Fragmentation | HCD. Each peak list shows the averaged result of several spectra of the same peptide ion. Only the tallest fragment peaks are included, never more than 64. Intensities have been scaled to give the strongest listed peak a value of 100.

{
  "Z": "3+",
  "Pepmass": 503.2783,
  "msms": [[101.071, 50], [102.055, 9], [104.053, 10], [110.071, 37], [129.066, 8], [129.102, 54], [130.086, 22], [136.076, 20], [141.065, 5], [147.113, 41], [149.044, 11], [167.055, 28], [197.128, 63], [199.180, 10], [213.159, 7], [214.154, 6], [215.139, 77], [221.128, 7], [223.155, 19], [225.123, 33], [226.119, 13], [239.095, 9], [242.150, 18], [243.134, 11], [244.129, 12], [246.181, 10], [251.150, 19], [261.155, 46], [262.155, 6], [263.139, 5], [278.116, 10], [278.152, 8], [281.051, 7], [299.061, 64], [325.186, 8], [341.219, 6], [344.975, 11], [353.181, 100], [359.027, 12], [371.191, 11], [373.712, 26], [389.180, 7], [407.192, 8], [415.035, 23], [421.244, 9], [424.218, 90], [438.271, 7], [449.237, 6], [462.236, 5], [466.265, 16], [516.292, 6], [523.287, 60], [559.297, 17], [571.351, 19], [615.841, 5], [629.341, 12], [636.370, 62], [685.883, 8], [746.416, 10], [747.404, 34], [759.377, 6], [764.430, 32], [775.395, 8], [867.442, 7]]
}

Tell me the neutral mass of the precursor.
Neutral mass: 1506.813 Da; formula: (m/z − 1.00728) × 3.

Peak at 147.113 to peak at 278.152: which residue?
The gap is 131.039, which matches methionine (M), residue mass 131.040.

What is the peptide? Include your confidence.
HLWLRPGQEIMK
Match confidence: 99%

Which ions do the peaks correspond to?
101.071 [imm(Q)], 102.055 [imm(E)], 104.053 [imm(M)], 110.071 [imm(H)], 129.102 [y1-H2O+], 130.086 [y1-NH3+], 147.113 [y1+], 223.155 [a2+], 251.150 [b2+], 278.152 [y2+], 353.181 [y6++], 371.191 [internal-QEI], 559.297 [b9++], 615.841 [b10++], 629.341 [y10++], 685.883 [y11++]